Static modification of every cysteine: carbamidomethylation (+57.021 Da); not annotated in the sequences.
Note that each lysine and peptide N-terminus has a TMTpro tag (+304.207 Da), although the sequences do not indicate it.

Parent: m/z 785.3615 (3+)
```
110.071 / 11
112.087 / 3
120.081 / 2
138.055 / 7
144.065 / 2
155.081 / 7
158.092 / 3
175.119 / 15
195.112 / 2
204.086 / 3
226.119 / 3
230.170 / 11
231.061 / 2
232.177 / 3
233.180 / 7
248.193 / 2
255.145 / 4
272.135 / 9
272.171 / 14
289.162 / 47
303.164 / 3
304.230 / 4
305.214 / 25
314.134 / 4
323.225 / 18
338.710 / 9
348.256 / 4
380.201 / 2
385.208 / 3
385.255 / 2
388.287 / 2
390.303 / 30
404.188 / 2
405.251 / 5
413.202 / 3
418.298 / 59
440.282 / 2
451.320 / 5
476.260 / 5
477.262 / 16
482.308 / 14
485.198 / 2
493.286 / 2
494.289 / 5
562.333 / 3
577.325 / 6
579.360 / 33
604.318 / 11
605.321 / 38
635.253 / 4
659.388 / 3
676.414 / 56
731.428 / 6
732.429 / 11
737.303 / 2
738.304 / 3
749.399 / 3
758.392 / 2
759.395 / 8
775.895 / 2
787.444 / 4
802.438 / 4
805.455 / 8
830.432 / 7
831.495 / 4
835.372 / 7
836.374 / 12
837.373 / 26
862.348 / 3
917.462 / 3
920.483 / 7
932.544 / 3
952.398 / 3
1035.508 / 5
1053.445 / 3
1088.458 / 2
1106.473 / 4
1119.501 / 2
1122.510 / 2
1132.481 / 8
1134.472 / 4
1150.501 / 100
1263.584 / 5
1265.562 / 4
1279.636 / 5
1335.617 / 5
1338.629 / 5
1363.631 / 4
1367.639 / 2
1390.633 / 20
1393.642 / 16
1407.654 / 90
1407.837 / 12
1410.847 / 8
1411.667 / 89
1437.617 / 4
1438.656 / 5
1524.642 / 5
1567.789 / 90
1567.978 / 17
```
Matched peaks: 175.119 y1, 272.171 y2, 385.255 y3, 482.308 y4, 579.360 y5, 676.414 y6, 338.710 y6++, 805.455 y7, 920.483 y8, 1035.508 y9, 1265.562 y11, 1437.617 y13, 1524.642 y14, 477.262 b2, 605.321 b3, 759.395 b5, 830.432 b6, 917.462 b7, 158.092 y1-NH3, 255.145 y2-NH3, 562.333 y5-NH3, 659.388 y6-NH3, 787.444 y7-H2O, 577.325 a3, 802.438 a6, 226.119 internal PGA, 405.251 internal PPPL, 485.198 internal PGASGD, 112.087 imm(R-NH3), 305.214 intact tag
Rank 1: GDQPGASGDN[+0.9840]DDDEPPPLPR (95%)
Calculated mass: 2353.0631 Da; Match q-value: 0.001; Source protein: Membrane-associated progesterone receptor component 1 (Pgrmc1, P70580); Location: 48-67; Measured neutral mass: 2353.063 Da; Order taken from the database: G1-D2, P4-G5, G8-D9, N10-D11

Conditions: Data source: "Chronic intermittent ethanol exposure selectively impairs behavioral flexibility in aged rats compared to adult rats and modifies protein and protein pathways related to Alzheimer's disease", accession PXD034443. Sample species: Rattus norvegicus. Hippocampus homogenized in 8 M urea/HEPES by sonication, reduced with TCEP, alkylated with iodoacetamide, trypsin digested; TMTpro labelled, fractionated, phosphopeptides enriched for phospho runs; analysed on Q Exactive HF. Experimental condition: material: hippocampus; time: aged (70 weeks old at start); tmt mix: ethanol gavage and water gavage rats; fraction: 21. Proteolysis: trypsin. Instrument of acquisition: Q Exactive HF.